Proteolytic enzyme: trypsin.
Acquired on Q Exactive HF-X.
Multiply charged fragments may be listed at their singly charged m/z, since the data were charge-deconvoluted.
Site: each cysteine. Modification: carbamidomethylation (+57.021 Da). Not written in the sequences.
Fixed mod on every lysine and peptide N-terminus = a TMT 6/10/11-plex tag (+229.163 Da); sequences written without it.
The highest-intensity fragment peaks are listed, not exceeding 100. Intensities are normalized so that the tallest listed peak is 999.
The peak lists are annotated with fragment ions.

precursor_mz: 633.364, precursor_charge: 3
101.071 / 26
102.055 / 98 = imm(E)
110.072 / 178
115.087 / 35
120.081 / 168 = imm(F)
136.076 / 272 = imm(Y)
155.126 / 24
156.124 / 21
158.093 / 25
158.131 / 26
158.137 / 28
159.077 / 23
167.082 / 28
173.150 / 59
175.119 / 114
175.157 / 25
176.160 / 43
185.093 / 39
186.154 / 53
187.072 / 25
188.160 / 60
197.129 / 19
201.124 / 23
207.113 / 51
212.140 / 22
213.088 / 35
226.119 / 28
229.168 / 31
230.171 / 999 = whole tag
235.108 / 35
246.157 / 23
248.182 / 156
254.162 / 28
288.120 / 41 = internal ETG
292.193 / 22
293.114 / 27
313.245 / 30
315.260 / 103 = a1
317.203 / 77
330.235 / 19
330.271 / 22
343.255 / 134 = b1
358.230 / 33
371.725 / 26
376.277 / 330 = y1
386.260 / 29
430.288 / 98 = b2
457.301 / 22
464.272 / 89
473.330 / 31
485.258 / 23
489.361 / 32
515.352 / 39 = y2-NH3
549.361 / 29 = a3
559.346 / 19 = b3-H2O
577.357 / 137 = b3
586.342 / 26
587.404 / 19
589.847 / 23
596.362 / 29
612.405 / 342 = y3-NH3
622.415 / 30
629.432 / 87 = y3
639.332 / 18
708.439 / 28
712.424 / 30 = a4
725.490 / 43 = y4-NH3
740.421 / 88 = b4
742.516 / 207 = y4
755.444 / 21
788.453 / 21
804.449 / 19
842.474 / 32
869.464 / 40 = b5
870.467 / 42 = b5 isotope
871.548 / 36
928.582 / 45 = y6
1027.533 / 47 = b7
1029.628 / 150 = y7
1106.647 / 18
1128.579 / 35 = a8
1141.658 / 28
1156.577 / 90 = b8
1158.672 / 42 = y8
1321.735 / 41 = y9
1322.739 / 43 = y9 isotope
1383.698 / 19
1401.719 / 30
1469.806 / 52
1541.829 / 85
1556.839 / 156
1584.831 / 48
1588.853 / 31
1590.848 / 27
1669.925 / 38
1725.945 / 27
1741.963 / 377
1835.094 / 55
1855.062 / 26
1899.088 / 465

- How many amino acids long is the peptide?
  12 amino acid residues.

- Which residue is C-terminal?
  Lysine, i.e. K.

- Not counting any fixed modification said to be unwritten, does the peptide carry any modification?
  None.

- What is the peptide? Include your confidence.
  #1 LSFYETGEIPRK	99%

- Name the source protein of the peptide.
  Nucleolar protein 56 (NOP56, O00567), residues 405 to 416.

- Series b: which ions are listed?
  b1, b2, b3, b4, b5, b7 and b8.

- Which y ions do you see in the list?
  y1, y3, y4, y6, y7, y8 and y9.